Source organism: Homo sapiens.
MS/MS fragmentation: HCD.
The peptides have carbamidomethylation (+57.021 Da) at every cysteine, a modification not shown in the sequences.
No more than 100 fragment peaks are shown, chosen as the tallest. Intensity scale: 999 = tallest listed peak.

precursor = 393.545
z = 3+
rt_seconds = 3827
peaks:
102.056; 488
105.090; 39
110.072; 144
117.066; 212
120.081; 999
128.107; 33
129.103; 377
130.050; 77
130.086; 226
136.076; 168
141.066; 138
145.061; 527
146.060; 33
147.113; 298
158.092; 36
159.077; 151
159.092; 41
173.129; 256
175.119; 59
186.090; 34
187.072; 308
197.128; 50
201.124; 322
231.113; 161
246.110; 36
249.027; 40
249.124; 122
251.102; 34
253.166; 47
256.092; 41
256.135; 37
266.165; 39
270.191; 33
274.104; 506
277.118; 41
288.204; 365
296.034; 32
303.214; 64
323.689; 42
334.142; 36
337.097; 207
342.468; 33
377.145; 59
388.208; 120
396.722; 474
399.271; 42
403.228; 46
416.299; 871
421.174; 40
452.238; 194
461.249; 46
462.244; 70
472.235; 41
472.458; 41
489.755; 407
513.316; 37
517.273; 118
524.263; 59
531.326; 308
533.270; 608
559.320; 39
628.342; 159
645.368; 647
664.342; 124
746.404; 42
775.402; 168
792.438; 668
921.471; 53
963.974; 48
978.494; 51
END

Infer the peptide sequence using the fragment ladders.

The precursor's neutral mass is 1177.613 Da, given m/z 393.545 and charge 3+.

y series, C-terminal residue first, counted from water plus a proton (19.018):
y1 147.113: +128.095 = K
y2 303.214: +156.101 = R
y3 416.299: +113.085 = L/I
y4 531.326: +115.027 = D
y5 645.368: +114.042 = N
y6 792.438: +147.070 = F
y7 921.471: +129.033 = E
y8 978.494: +57.023 = G
Beyond the last y ion, up to the whole peptide (MH+): 200.13 = a gap that may be L/I + S, or T + V (this step gives no order)

Reading, N- to C-terminus: {200.13}GEFNDLRK (unresolved stretches are given as masses). L = Leu or Ile.

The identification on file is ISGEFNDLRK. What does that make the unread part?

- IS: calculated 200.116, observed 200.13
Total: 1177.609 Da calculated, 1177.613 Da from the precursor.

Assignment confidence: almost certain, 99%
Peaks accounted for: [(102.056, "immonium E"), (117.066, "internal-SG-CO"), (120.081, "immonium F"), (129.103, "y1-H2O"), (130.086, "y1-NH3"), (145.061, "internal-SG"), (147.113, "y1"), (159.077, "internal-GE-CO"), (173.129, "a2"), (187.072, "internal-GE"), (201.124, "b2"), (249.124, "internal-EF-CO"), (256.092, "internal-SGE-H2O"), (266.165, "y4 2+"), (270.191, "internal-LR"), (274.104, "internal-SGE"), (277.118, "internal-EF"), (303.214, "y2"), (334.142, "internal-GEF"), (377.145, "internal-FND"), (388.208, "y6-NH3 2+"), (396.722, "y6 2+"), (399.271, "y3-NH3"), (416.299, "y3"), (421.174, "internal-SGEF"), (452.238, "y7-H2O 2+"), (489.755, "y8 2+"), (513.316, "y4-H2O"), (524.263, "y9-H2O 2+"), (531.326, "y4"), (533.270, "y9 2+"), (628.342, "y5-NH3"), (645.368, "y5"), (792.438, "y6"), (921.471, "y7"), (978.494, "y8")]